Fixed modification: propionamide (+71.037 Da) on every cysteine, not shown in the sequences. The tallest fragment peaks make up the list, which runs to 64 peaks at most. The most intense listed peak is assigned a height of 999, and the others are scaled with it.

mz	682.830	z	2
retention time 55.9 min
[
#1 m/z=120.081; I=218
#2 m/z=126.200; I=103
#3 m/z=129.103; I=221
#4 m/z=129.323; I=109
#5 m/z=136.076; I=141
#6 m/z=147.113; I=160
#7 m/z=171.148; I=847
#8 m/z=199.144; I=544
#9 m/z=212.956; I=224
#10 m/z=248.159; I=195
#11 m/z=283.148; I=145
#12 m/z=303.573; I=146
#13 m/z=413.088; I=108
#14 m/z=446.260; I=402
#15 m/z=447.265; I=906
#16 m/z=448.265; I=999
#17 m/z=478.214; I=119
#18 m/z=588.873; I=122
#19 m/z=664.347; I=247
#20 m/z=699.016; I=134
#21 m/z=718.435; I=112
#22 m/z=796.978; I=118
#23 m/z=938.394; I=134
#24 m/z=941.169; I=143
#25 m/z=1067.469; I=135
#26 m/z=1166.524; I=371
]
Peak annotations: 147.113 -> y1 | 478.214 -> y4 | 1166.524 -> y9 | 199.144 -> b2 | 129.103 -> y1-H2O | 171.148 -> a2
Rank 1: VVVEW(diox)ELTDDK
ID confidence: 85%
Could also be: nothing close
Monoisotopic mass: 1363.6507 Da | Protein match: NPC intracellular cholesterol transporter 2 (NPC2, P79345) | Location: 124-134 | Organism: Bos taurus | Measured neutral mass: 1363.645 Da | Residues the ladder does not order: V3-L7, T8-D10

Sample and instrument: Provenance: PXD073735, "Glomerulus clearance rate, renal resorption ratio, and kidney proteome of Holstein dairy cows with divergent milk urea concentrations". Biological source: Bos taurus. The peptides result from digestion with trypsin. Instrument: Q Exactive HF.